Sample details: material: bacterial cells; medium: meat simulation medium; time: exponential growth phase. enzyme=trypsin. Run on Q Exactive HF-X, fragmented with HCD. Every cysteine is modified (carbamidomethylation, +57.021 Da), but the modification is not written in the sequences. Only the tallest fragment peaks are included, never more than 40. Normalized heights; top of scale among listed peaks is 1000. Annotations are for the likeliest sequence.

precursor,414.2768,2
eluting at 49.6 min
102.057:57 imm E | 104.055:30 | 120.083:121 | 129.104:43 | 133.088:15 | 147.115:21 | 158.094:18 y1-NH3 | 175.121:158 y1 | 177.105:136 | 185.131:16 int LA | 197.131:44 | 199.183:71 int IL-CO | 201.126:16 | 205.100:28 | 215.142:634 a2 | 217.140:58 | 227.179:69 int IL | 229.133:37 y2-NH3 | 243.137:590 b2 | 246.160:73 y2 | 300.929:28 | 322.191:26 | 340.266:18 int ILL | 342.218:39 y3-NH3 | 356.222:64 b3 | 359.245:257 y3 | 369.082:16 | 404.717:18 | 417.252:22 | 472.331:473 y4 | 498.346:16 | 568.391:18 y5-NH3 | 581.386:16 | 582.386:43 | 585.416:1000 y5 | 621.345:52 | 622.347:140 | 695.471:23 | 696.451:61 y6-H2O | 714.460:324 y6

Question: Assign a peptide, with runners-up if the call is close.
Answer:
1. LEILLAR (99%)

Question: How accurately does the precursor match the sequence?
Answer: The computed m/z is 414.2711; the error is therefore +13.8 ppm.

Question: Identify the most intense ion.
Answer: m/z 585.416 is due to y5, that is, the last 5 residues (ILLAR), charge 1+.

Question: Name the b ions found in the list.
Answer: b2 and b3.

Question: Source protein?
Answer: Uncharacterized protein (CKN69_12790, A0A7Z8CWP3, Carnobacterium divergens), residues 95 to 101.